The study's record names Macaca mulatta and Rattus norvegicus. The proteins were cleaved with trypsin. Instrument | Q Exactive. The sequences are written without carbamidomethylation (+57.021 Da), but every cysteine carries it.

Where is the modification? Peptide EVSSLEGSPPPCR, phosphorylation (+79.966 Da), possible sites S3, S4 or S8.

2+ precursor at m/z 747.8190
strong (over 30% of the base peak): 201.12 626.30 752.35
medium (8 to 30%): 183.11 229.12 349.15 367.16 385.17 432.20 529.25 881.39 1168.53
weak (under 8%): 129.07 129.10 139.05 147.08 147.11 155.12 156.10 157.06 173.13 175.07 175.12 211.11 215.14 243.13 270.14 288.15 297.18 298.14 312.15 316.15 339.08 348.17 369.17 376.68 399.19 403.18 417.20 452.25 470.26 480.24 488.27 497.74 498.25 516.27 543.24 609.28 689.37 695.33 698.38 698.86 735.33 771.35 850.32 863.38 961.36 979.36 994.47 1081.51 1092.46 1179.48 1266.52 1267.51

The ions y7 at 850.32, y8 at 979.36 and y9 at 1092.46 fit S8 and not S4. S8 accounts for y7 at 850.32, y8 at 979.36 and y9 at 1092.46, which S3 cannot do. The site turns out to be S8: EVSSLEGS(+79.97)PPPCR.

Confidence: confident, 99%
Matched peaks:
mz,ion
147.08,int. SS-CO
157.06,int. SS-H2O
175.07,int. SS
175.12,y1
201.12,a2
211.11,b2-H2O
215.14,int. LE-CO
229.12,b2
243.13,int. LE
288.15,a3
298.14,b3-H2O
316.15,b3
348.17,y6-H3PO4(2+)
376.68,y7-H3PO4(2+)
385.17,b4-H2O
403.18,b4
417.20,int. SSLE
432.20,y3
488.27,a5
497.74,y9-H3PO4(2+)
498.25,b5-H2O
516.27,b5
529.25,y4
609.28,y5-NH3
626.30,y5
695.33,y6-H3PO4
752.35,y7-H3PO4
771.35,b8-H3PO4
850.32,y7
881.39,y8-H3PO4
961.36,y8-H2O
979.36,y8
994.47,y9-H3PO4
1081.51,y10-H3PO4
1092.46,y9
1168.53,y11-H3PO4
1179.48,y10
1266.52,y11